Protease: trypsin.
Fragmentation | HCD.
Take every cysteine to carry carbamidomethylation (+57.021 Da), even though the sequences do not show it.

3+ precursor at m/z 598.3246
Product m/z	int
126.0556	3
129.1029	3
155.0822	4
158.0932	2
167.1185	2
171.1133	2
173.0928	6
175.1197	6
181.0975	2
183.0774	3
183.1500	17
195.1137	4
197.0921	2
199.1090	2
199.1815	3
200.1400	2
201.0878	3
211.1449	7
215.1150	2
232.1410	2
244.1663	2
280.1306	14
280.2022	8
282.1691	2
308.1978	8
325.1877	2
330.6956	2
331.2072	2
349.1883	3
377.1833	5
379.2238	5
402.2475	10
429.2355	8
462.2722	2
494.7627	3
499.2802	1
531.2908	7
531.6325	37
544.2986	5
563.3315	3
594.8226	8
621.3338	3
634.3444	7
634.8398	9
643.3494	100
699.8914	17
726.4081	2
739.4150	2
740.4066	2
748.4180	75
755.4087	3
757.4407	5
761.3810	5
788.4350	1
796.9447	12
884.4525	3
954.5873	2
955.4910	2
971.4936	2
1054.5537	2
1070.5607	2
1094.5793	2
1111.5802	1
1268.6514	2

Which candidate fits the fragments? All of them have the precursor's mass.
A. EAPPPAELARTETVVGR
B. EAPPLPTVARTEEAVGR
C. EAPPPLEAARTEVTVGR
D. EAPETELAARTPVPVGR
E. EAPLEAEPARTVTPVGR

The answer is EAPPLPTVARTEEAVGR, option B.

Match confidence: 99%
Fragment ions: 158.09 y_1-17; 167.12 int(PP-28); 171.11 int(VA); 173.09 a_2; 175.12 y_1; 181.10 int(PT-18); 183.08 b_2-18; 183.15 int(PL-28); 195.11 int(PP); 199.11 int(PT); 201.09 b_2; 211.14 int(PL); 215.12 y_2-17; 232.14 y_2; 280.13 b_3-18; 308.20 int(PPL); 331.21 y_3; 377.18 b_4-18; 402.25 y_4; 494.76 y_9^2; 499.28 y_14^3; 531.29 y_5; 531.63 y_15^3; 544.30 y_10^2; 594.82 y_11^2; 634.34 y_12-18^2; 634.84 y_12-17^2; 643.35 y_12^2; 699.89 y_13^2; 739.42 y_14-18^2; 748.42 y_14^2; 761.38 y_7; 788.44 y_15-17^2; 796.94 y_15^2; 971.49 y_9-17; 1070.56 y_10-17